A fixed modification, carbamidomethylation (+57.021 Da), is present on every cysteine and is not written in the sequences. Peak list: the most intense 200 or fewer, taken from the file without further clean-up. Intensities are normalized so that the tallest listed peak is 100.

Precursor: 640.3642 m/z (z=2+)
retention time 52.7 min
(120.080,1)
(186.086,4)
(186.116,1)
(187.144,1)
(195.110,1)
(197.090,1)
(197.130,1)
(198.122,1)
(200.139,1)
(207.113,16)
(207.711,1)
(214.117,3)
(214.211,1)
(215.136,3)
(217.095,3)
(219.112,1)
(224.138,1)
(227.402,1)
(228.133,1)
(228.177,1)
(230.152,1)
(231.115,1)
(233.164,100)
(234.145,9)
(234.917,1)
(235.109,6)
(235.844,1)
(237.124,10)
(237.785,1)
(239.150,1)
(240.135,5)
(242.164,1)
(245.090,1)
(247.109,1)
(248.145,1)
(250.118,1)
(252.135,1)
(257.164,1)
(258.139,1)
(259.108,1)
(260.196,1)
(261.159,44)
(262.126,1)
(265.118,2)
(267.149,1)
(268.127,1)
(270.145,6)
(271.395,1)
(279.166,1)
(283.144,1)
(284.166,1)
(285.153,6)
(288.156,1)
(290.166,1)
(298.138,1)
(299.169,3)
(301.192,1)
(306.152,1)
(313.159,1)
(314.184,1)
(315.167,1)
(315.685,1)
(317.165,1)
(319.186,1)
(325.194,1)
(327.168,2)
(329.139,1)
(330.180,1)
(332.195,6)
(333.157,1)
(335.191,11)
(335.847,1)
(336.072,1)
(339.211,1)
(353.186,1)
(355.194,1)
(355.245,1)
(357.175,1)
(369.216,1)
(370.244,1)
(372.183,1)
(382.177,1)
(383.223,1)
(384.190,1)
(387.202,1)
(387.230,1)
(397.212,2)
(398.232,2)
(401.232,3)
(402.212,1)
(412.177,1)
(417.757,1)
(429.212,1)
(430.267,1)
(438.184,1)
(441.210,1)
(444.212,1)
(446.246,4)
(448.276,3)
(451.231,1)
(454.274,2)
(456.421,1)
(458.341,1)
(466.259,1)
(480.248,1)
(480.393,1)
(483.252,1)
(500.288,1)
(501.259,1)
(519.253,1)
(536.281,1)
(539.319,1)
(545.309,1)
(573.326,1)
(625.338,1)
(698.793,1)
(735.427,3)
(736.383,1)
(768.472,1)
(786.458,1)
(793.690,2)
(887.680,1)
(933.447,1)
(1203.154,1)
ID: FLANVSTVLTSK (high, 99%)
Formula: C58H98N14O18
Precursor mass error: -3.5 ppm
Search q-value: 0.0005
Neutral mass: 1278.714 Da
Annotated peaks:
immonium F 120.080
int. AN 186.086
int. NV 214.117
a2 233.164
y2 234.145
b2 261.159
int. VST-18 270.145
int. ANV 285.153
int. VST 288.156
int. LAN 299.169
b3-18 314.184
b3 332.195
y3 335.191
y8^2 417.757
b4-17 429.212
y4-18 430.267
b4 446.246
y4 448.276
y9-17^2 466.259
b5 545.309
y7 735.427

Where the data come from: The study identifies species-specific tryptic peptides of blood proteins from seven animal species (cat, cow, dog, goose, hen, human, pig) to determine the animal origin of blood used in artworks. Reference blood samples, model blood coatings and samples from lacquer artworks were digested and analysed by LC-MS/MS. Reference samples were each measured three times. Tryptic digestion (2 h, 25 °C, 50 mM NH4HCO3), C18 cleanup, dried; nanoLC on PepMap C18 trap and analytical column, formic acid water/acetonitrile gradient, ESI-Q-TOF MS/MS in positive mode, data-dependent top-10 fragmentation. Enzyme used for proteolysis: trypsin. Instrument | timsTOF HT.